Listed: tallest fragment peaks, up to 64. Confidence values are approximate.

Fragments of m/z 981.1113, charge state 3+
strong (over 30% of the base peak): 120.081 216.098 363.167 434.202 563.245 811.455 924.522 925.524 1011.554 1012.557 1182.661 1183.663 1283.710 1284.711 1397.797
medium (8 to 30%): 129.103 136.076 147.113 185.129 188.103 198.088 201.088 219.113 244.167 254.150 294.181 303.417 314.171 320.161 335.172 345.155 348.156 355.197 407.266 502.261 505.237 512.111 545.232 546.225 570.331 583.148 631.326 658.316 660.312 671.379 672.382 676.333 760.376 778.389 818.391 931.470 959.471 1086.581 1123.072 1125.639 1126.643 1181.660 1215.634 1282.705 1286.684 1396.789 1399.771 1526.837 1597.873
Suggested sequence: C[+47.9847]C[+57.0215]AEANPPAC[+57.0215]YGTVLAEFQPLVEEPK
Estimated probability: 40%
Precursor neutral mass: 2940.312 Da
Annotation: 147.113: y1, 244.167: y2, 502.261: y4, 811.455: y7, 1086.581: y9, 1215.634: y10, 1286.684: y11, 1399.771: y12, 1123.072: y20(2+), 512.111: b4, 583.148: b5, 129.103: y1-H2O, 355.197: y3-H2O, 314.171: LAE internal, 348.156: AEF internal, 120.081: imm F, 136.076: imm Y

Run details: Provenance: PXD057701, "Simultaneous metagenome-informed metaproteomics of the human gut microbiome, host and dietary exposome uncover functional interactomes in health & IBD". The study's record names Homo sapiens and Mus musculus. Metagenome-informed metaproteomics of stool and mucosa was used to profile host, dietary and microbial proteins together in mice and humans under colonization, diet changes, antibiotic perturbation and inflammation. These runs are mouse stool samples taken at different days of an antibiotic (ampicillin) perturbation. Peptides were produced with trypsin as the protease. The fragments were produced by HCD.